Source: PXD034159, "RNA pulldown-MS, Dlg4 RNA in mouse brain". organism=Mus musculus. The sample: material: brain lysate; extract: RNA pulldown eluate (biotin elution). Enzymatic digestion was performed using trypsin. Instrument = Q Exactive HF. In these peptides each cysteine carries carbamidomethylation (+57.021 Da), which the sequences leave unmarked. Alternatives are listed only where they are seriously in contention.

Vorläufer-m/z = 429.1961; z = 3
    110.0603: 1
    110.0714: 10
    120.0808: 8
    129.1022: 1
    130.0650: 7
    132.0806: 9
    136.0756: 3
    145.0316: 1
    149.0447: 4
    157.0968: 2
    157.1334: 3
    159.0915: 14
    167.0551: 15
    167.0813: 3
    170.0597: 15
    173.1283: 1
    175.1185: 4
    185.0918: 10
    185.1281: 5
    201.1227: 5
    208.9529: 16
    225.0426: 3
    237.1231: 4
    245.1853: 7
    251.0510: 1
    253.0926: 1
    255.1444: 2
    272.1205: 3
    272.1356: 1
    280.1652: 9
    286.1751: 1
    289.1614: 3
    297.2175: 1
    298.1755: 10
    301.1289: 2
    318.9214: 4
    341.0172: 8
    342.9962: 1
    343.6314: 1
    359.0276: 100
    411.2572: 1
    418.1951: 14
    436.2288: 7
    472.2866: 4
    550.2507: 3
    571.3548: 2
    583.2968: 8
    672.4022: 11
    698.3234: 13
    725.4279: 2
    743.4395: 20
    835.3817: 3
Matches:
1. WTYHDFFNR (99%)
Mods: none | Molecular formula: C62H76N16O15 | Bond coverage: 7 of 8 | Protein match: Unconventional myosin-Vb (Myo5b, P21271) | Residues: 699-707 | Protein's organism: Mus musculus | Measured neutral mass: 1284.566 Da | Residues the ladder does not order: T2-Y3
Ions assigned:
175.1185,y1
289.1614,y2
436.2288,y3
583.2968,y4
698.3234,y5
835.3817,y6
418.1951,y6++
550.2507,y8++
272.1356,y2-NH3
110.0714,immonium H
120.0808,immonium F
136.0756,immonium Y
159.0915,immonium W